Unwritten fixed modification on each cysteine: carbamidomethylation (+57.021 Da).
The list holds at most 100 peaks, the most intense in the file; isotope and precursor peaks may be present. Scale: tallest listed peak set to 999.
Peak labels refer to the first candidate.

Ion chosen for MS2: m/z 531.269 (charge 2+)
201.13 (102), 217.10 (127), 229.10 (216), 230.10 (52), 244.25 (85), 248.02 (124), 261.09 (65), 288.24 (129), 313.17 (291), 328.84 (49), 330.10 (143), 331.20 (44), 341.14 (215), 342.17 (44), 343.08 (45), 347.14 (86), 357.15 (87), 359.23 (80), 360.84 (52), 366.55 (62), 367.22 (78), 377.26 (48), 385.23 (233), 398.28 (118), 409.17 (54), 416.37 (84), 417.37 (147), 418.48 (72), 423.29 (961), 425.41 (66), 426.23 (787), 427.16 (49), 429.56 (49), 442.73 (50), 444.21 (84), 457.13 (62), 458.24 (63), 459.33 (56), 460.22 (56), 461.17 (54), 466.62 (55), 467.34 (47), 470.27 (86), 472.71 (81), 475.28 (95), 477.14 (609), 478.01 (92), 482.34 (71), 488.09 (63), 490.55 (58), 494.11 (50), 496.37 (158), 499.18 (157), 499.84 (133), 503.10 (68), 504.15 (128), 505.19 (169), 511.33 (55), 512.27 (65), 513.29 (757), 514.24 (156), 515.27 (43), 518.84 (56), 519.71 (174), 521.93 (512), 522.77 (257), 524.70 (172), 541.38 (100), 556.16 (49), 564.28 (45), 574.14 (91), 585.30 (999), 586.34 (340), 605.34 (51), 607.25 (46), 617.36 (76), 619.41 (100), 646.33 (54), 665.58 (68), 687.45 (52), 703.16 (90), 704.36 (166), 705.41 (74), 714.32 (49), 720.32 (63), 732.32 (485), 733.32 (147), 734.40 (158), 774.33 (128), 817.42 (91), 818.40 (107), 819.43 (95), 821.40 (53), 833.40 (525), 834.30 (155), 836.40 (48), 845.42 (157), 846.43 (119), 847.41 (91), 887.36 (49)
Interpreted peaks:
b2 217.10
y2 288.24
b3 330.10
y3 417.37
y7++ 423.29
y4-H2O 470.27
b4 477.14
b4 M+1 478.01
parent-H2O++ 521.93
b5-H2O 556.16
b5 574.14
y5 585.30
y5 M+1 586.34
y6-H2O 714.32
y6 732.32
y6 M+1 733.32
b7 774.33
y7 845.42
b8 887.36
Suggested sequence: SEIM[Oxidation]PAELR - secure
Share of listed intensity explained: 36%
Observed mass: 1060.523 Da
Order not fixed by the main ion series: S1-E2

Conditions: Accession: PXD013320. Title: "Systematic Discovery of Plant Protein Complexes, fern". The sample was sourced from Ceratopteris richardii. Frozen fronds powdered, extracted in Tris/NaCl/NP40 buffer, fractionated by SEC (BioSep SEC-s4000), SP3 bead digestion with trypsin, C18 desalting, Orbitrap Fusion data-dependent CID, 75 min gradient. Recorded for this sample: run type: fraction series; material: frond extract; extract: native extract, size exclusion chromatography. For digestion, trypsin was used. Recorded on Orbitrap Fusion. The fragment scans are low resolution (about ±0.5 m/z).